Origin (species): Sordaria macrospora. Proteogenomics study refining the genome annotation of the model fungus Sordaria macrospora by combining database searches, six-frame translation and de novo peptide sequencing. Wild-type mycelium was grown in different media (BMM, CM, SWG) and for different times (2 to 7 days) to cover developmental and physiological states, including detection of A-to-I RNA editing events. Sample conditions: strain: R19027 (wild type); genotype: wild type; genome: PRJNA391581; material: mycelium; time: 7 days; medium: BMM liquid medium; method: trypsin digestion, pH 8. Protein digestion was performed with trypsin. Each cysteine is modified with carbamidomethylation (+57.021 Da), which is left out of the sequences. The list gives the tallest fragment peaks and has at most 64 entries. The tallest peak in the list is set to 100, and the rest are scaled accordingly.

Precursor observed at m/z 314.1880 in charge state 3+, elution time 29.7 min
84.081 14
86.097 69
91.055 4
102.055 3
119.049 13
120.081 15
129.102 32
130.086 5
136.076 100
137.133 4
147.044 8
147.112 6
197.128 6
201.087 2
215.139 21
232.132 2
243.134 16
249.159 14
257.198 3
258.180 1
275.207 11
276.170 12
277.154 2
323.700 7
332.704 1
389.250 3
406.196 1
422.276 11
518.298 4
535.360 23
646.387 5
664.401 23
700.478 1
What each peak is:
y1 +K	147.112
y2 +K	275.207
y3 +F	422.276
y4 +L	535.360
y5 +E	664.401
y5++	332.704
y6++ +I	389.250
b2 +YI	277.154
b3 +E	406.196
y1-H2O	129.102
y1-NH3	130.086
y2-H2O	257.198
y2-NH3	258.180
y5-H2O	646.387
y5-H2O++	323.700
a2	249.159
IE-CO internal	215.139
IE internal	243.134
FK internal	276.170
ELFK internal	518.298
imm K-NH3	84.081
imm L/I	86.097
imm E	102.055
imm F	120.081
imm Y	136.076
Proposed sequence: YIELFKK
Probability correct: 0.99
Other contenders: nothing close
Formula: C47H73N9O11 | Cleavages seen: 6 of 6 | Protein's organism: Sordaria macrospora | Measured neutral mass: 939.542 Da | Residues the ladder does not order: none